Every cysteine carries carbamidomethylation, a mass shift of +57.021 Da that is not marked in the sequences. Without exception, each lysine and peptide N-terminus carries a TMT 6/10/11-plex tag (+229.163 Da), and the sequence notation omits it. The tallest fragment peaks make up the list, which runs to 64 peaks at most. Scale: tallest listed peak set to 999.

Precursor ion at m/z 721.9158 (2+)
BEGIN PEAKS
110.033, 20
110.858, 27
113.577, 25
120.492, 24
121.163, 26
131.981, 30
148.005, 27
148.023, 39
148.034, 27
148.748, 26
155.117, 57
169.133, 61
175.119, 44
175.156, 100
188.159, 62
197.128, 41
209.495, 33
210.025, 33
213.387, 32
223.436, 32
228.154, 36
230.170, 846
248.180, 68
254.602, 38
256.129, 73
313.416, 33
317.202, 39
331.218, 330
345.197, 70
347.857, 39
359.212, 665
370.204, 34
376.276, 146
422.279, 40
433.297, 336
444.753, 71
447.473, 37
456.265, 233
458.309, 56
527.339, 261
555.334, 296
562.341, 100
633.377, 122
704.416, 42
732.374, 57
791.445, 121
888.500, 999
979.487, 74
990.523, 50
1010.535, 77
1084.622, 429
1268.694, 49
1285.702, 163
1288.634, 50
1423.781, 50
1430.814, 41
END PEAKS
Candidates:
1. EPVPSAAEGK	99%
PTMs: only the fixed ones
Theoretical neutral mass: 1441.8182 Da
Bonds covered: 9 of 9
Measured neutral mass: 1441.817 Da
Stretches of unproven order: none
Interpreted peaks:
169.133	internal-PV-CO
197.128	internal-PV
230.170	intact tag
256.129	internal-PSA
331.218	a(1)
359.212	b(1)
376.276	y(1)
433.297	y(2)
444.753	y(7)++
456.265	b(2)
527.339	a(3)
555.334	b(3)
562.341	y(3)
633.377	y(4)
704.416	y(5)
791.445	y(6)
888.500	y(7)
1010.535	b(8)
1084.622	y(9)

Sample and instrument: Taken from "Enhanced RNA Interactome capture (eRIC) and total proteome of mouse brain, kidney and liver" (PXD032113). Origin (species): Mus musculus. Organ cryosections UV-crosslinked (254 nm) or not, lysed, poly(A) RNPs captured on LNA2.T beads and RNase-eluted; SP3 digestion, TMT10plex labelling, high-pH fractionation; nano-LC C18 on Orbitrap Fusion Lumos, positive DDA. Sample conditions: strain: C57BL/6J; genotype: wild type. Enzyme used for proteolysis: trypsin. Measured on Orbitrap Fusion Lumos.